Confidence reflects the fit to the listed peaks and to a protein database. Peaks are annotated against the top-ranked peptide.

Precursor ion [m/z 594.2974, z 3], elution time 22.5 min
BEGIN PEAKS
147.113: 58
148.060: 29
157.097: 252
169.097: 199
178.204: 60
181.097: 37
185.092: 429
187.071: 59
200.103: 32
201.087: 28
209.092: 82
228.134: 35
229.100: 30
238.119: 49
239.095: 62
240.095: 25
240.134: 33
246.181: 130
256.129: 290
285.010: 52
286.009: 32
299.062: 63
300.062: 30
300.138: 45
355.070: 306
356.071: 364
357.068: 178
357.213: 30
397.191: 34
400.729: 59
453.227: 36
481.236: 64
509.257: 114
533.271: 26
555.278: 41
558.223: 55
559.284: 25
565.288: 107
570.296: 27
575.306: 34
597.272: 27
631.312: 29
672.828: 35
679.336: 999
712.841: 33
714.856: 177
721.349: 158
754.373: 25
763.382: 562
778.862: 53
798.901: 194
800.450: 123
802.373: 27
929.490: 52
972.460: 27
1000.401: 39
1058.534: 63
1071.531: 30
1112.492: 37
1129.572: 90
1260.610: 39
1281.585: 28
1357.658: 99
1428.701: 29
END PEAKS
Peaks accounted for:
y1+ +K 147.113
y2+ +V 246.181
y5+ +AEE 575.306
y7+ +PK 800.450
y7++ 400.729
y8+ +E 929.490
y9+ +E 1058.534
y10+ +A 1129.572
y10++ 565.288
y11+ +M 1260.610
y12+ +P 1357.658
y12++ 679.336
y13+ +A 1428.701
y13++ 714.856
y14++ +P 763.382
y14+++ 509.257
y15++ +A 798.901
b2+ +SP 185.092
b3+ +A 256.129
y3-H2O+ 357.213
y14-H2O++ 754.373
b3-H2O+ 238.119
a2+ 157.097
a3+ 228.134
internal PA 169.097
internal AE 201.087
internal PM 229.100
internal APA 240.134
internal APM 300.138
internal PAPM 397.191
internal PKAEE 555.278
internal PMAEE 558.223
internal PAPMAE 597.272
Interpretation: SPAPAPMAEEPKAEEVK, 99%
Molecular formula: C77H125N19O27S; Calculated mass: 1779.8713 Da; Error: -0.5 ppm; Explained intensity: 68%; Bonds covered: 12 of 16; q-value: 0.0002

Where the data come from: Sample from Physcomitrium patens. Conditions of this sample: material: gametophore; extract: endogenous peptides. The spectra come from peptides that were not subjected to protease digestion. The measurements used Q Exactive HF as the mass spectrometer and HCD for fragmentation.